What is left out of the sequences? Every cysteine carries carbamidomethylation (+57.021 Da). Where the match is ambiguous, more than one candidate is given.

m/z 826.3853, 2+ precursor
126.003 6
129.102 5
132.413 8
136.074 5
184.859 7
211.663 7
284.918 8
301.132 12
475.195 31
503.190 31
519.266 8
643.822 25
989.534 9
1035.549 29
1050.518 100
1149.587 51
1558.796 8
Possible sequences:
* SDYHVGQQVNAMFR (60%)
Precursor neutral mass: 1650.756 Da
Matched peaks:
ion	m/z
y9	1050.518
y10	1149.587
a4	475.195
b4	503.190
y11++	643.822
internal-YH	301.132
immonium Y	136.074

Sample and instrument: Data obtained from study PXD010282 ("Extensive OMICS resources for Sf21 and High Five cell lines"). Species listed for the study: Spodoptera frugiperda and Trichoplusia ni. For digestion, trypsin was used. The peak lists were processed by MaxQuant, which moves fragments of known charge to their 1+ m/z.